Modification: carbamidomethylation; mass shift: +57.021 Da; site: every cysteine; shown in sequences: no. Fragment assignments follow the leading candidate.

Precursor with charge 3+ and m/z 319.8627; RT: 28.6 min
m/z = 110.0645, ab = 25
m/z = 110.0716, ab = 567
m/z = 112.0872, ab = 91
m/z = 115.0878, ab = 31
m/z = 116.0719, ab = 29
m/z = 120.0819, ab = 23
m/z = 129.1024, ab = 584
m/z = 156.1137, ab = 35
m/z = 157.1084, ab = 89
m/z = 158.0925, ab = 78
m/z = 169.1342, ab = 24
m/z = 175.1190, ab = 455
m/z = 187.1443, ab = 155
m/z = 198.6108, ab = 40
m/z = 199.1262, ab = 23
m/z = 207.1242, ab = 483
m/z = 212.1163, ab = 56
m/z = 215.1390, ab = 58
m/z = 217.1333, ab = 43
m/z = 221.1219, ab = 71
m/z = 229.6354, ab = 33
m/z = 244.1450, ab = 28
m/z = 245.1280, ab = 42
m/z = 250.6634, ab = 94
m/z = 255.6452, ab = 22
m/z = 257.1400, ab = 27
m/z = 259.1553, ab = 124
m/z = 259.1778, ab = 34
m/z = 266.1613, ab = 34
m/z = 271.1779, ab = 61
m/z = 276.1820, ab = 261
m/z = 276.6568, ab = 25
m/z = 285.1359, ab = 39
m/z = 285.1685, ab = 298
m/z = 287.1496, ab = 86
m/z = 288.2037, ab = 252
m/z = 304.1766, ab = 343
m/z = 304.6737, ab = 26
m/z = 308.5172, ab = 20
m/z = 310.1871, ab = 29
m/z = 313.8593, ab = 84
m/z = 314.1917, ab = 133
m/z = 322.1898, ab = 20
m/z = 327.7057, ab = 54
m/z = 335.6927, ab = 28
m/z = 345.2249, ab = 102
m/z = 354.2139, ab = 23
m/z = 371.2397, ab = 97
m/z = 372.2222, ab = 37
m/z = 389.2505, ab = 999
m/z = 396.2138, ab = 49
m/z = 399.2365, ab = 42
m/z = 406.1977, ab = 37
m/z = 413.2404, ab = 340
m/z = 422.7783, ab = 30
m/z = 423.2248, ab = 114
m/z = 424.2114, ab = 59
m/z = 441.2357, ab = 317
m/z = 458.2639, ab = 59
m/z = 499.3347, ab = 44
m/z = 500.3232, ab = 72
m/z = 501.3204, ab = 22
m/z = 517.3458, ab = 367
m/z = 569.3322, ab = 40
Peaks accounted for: {"y1 +R": 175.1190, "y2 +L": 288.2037, "y3 +T": 389.2505, "y4 +K": 517.3458, "y4++": 259.1778, "y5++ +H": 327.7057, "b2 +RF": 304.1766, "b3 +H": 441.2357, "b3++": 221.1219, "b4 +K": 569.3322, "b4++": 285.1685, "b5++ +T": 335.6927, "y1-H2O": 157.1084, "y1-NH3": 158.0925, "y2-NH3": 271.1779, "y3-H2O": 371.2397, "y3-NH3": 372.2222, "y4-H2O": 499.3347, "y4-NH3": 500.3232, "y4-NH3++": 250.6634, "b2-NH3": 287.1496, "b3-H2O": 423.2248, "b3-NH3": 424.2114, "b3-H2O++": 212.1163, "b4-NH3++": 276.6568, "a2": 276.1820, "a3": 413.2404, "prec-H2O+++": 313.8593, "TL-CO internal": 187.1443, "TL internal": 215.1390, "FH-CO internal": 257.1400, "HK internal": 266.1613, "FH internal": 285.1359, "imm(H)": 110.0716, "imm(R-NH3)": 112.0872, "imm(F)": 120.0819}
Proposed sequence: RFHKTLR 98%
Modified residues: none | Elemental formula: C43H72N16O9 | Monoisotopic mass: 956.5668 Da | Precursor error: -0.6 ppm | Share of listed intensity explained: 73% | Cleavages seen: 5 of 6 | Source protein: Hexokinase-1 (HK1, P19367) | Location: 426-432 | Species: Homo sapiens | Measured neutral mass: 956.566 Da | Stretches of unproven order: R1-F2

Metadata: organism=Homo sapiens. The protease used was trypsin. How were the ions fragmented? By HCD.